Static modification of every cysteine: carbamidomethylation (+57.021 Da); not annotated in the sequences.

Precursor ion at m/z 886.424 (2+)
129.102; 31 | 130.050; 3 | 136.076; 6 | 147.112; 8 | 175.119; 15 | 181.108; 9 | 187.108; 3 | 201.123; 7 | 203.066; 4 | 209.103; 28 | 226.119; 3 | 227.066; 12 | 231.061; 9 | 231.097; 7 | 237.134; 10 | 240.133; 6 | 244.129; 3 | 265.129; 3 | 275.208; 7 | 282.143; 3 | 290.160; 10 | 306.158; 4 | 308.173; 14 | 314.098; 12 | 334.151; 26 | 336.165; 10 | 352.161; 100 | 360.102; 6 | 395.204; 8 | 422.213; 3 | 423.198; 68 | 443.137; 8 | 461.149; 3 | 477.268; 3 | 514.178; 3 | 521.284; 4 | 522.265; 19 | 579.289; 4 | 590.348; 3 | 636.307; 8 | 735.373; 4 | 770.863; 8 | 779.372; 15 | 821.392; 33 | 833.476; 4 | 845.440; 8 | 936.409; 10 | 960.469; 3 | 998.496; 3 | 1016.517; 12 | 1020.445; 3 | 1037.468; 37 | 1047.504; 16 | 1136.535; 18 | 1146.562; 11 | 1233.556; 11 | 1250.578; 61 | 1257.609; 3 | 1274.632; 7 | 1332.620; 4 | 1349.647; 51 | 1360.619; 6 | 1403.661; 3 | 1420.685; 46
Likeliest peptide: DVHAVNVTDNQSSVMR (secure)
Mods: none
Molecular formula: C71H118N24O27S
Calculated mass: 1770.8319 Da
Matched intensity: 72%
Cleavages seen: 11 of 15
Observed mass: 1770.833 Da
Order not fixed by the main ion series: D1-V2, N10-Q11, S12-V14
Assigned peaks:
- y1, 175.119
- internal-HA-28, 181.108
- a2, 187.108
- internal-VT, 201.123
- internal-HA, 209.103
- internal-VH, 237.134
- y2, 306.158
- internal-VHA, 308.173
- b3-18, 334.151
- b3, 352.161
- a4, 395.204
- internal-HAVN, 422.213
- b4, 423.198
- b5, 522.265
- y5, 579.289
- b6, 636.307
- b7, 735.373
- y14-17^2, 770.863
- y14^2, 779.372
- y7, 821.392
- y8, 936.409
- y9-17, 1020.445
- y9, 1037.468
- y10, 1136.535
- y11-17, 1233.556
- y11, 1250.578
- y12-17, 1332.620
- y12, 1349.647
- y13-17, 1403.661
- y13, 1420.685

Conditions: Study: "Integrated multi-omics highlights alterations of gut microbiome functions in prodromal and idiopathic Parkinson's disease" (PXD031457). Sample details: organism: human gut metagenome; material: feces. enzyme=trypsin. Data acquired on Q Exactive HF.